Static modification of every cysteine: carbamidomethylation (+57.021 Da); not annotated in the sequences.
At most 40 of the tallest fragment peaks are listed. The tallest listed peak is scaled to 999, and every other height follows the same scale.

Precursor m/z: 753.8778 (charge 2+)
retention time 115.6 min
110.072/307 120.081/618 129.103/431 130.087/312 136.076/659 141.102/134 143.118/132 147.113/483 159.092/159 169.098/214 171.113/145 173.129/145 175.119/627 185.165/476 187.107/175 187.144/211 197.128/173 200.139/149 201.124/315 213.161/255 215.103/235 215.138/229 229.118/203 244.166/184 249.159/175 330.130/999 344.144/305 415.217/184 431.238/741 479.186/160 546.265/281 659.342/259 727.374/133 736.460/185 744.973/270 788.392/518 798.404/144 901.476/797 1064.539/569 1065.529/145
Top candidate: VDDLYLELDGAQR
Estimated probability: 99%
Monoisotopic mass: 1505.7362 Da; Bond coverage: 8 of 12; Source protein: Myosin-2 (myo-2, P12845); Species: Caenorhabditis elegans; Neutral mass: 1505.741 Da; Order not shown by the fragments: V1-D2, E7-L8, G10-Q12
Peak annotations:
  175.119 y1
  431.238 y4
  546.265 y5
  788.392 y7
  901.476 y8
  1064.539 y9
  215.103 b2
  330.130 b3
  187.107 a2
  201.124 int(DL-CO)
  229.118 int(DL)
  344.144 int(DDL)
  136.076 immonium Y

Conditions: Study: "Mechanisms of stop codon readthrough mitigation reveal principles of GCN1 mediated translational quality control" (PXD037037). Species listed for the study: Caenorhabditis elegans and Homo sapiens. The peptides come from proteins digested with trypsin. MS/MS on Q Exactive HF, fragmentation by HCD.